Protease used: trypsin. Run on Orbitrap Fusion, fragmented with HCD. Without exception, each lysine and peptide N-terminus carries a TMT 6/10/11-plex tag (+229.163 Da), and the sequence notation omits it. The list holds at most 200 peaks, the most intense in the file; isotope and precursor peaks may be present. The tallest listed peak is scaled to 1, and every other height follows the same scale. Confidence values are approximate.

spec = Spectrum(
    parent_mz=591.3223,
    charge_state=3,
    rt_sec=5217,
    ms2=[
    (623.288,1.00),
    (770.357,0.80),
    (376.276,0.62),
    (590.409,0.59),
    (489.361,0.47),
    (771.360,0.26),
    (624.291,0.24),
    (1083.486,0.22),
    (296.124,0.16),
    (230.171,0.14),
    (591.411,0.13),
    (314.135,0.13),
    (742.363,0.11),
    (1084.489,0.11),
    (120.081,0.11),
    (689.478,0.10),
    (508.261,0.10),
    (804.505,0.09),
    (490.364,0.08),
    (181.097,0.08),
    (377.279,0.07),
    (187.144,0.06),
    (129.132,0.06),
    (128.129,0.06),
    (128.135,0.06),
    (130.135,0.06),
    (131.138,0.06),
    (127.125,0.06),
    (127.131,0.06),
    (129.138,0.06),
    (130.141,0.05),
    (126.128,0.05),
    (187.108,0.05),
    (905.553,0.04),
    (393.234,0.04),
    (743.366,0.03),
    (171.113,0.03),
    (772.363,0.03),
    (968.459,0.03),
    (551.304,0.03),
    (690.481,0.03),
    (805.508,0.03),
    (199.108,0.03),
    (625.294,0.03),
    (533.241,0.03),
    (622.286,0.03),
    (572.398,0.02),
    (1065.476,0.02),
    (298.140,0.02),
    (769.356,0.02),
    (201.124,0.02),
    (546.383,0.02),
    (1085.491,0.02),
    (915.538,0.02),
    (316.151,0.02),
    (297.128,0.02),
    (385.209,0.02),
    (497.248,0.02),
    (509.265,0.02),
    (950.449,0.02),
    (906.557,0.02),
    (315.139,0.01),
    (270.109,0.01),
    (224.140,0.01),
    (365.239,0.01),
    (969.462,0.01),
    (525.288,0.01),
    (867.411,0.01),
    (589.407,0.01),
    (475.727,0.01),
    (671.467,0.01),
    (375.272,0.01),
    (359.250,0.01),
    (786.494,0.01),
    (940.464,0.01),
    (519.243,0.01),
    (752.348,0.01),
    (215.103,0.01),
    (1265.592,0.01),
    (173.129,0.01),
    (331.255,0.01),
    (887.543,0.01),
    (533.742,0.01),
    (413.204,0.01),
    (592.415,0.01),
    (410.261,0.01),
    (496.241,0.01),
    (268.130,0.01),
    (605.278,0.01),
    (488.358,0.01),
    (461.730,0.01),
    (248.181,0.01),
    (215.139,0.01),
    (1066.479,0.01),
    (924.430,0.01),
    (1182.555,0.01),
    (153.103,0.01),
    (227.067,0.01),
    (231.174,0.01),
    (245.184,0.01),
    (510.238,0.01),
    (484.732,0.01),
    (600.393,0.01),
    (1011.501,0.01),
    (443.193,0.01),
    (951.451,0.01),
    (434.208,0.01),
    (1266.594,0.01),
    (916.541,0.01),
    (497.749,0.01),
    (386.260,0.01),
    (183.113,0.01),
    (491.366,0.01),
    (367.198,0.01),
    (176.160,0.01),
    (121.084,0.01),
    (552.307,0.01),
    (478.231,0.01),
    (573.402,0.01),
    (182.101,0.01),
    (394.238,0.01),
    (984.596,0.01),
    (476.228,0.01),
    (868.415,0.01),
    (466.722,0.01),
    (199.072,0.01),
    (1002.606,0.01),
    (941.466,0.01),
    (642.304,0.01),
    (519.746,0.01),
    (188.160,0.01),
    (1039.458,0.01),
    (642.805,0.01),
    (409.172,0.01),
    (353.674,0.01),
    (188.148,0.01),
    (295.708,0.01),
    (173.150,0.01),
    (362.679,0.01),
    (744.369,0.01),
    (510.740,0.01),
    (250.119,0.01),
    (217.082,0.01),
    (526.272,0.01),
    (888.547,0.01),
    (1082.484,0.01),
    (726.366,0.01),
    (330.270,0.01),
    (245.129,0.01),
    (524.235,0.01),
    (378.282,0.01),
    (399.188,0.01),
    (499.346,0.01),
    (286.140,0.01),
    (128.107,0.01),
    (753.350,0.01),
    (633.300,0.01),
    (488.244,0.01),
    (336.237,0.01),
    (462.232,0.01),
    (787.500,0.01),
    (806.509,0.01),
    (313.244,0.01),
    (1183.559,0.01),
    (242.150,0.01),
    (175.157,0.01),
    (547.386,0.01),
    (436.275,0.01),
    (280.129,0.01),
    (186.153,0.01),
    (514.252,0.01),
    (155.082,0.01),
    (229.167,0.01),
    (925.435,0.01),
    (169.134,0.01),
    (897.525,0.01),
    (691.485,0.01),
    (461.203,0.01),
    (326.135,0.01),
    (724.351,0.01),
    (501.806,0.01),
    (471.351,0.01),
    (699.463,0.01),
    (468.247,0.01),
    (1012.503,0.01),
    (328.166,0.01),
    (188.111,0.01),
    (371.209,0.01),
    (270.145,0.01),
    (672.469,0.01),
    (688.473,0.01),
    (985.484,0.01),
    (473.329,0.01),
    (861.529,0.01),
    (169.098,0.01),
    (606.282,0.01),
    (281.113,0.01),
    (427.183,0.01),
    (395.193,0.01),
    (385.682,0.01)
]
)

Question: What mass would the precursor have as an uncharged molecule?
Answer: Computed: 1770.945 Da. Method: (m/z − 1.00728) × 3.

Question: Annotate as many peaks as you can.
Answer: 376.28 -> y1 +K | 489.36 -> y2 +L | 245.18 -> y2^2 | 295.71 -> y3^2 +T | 689.48 -> y4 +V | 804.51 -> y5 +D | 905.55 -> y6 +T | 1002.61 -> y7 +P | 501.81 -> y7^2 | 393.23 -> b1 +Y | 508.26 -> b2 +D | 623.29 -> b3 +D | 770.36 -> b4 +F | 867.41 -> b5 +P | 968.46 -> b6 +T | 1083.49 -> b7 +D | 1182.56 -> b8 +V | 359.25 -> y1-NH3 | 471.35 -> y2-H2O | 572.40 -> y3-H2O | 671.47 -> y4-H2O | 336.24 -> y4-H2O^2 | 786.49 -> y5-H2O | 887.54 -> y6-H2O | 984.60 -> y7-H2O | 605.28 -> b3-H2O | 752.35 -> b4-H2O | 950.45 -> b6-H2O | 1065.48 -> b7-H2O | 1265.59 -> b9-H2O | 365.24 -> a1 | 742.36 -> a4 | 940.46 -> a6 | 171.11 -> int PT-CO | 173.13 -> int VT-CO | 181.10 -> int PT-H2O | 183.11 -> int VT-H2O | 187.11 -> int DV-CO | 187.14 -> int TL-CO | 199.07 -> int TD-H2O | 199.11 -> int PT | 201.12 -> int VT | 215.10 -> int DV | 215.14 -> int TL | 217.08 -> int TD | 245.13 -> int FP | 296.12 -> int PTD-H2O | 298.14 -> int TDV-H2O | 314.14 -> int PTD | 316.15 -> int TDV | 413.20 -> int PTDV | 461.20 -> int DFPT | 514.25 -> int PTDVT | 120.08 -> immonium F | 230.17 -> cleaved tag | 126.13 -> reporter ion | 127.13 -> reporter ion | 127.13 -> reporter ion | 128.13 -> reporter ion | 128.14 -> reporter ion | 129.13 -> reporter ion | 129.14 -> reporter ion | 130.14 -> reporter ion | 130.14 -> reporter ion | 131.14 -> reporter ion | 121.08 -> immonium F M+1 | 182.10 -> int PT-H2O M+1 | 188.11 -> int DV-CO M+1 | 188.15 -> int TL-CO M+1 | 231.17 -> cleaved tag M+1 | 297.13 -> int PTD-H2O M+1 | 315.14 -> int PTD M+1 | 377.28 -> y1 M+1 | 378.28 -> y1 M+2 | 394.24 -> b1 M+1 | 490.36 -> y2 M+1 | 491.37 -> y2 M+2 | 509.27 -> b2 M+1 | 573.40 -> y3-H2O M+1 | 606.28 -> b3-H2O M+1 | 624.29 -> b3 M+1 | 625.29 -> b3 M+2 | 672.47 -> y4-H2O M+1 | 690.48 -> y4 M+1 | 691.49 -> y4 M+2 | 743.37 -> a4 M+1 | 744.37 -> a4 M+2 | 753.35 -> b4-H2O M+1 | 771.36 -> b4 M+1 | 772.36 -> b4 M+2 | 787.50 -> y5-H2O M+1 | 805.51 -> y5 M+1 | 806.51 -> y5 M+2 | 868.42 -> b5 M+1 | 888.55 -> y6-H2O M+1 | 906.56 -> y6 M+1 | 941.47 -> a6 M+1 | 951.45 -> b6-H2O M+1 | 969.46 -> b6 M+1 | 1066.48 -> b7-H2O M+1 | 1084.49 -> b7 M+1 | 1085.49 -> b7 M+2 | 1183.56 -> b8 M+1 | 1266.59 -> b9-H2O M+1

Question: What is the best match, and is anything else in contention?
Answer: YDDFPTDVTLK
Posterior probability: 99%

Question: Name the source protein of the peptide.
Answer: CAP, isoform AC (CAP, A0A6M3QH40), residues 2297 to 2307; it is shared, with other genes numbering 1.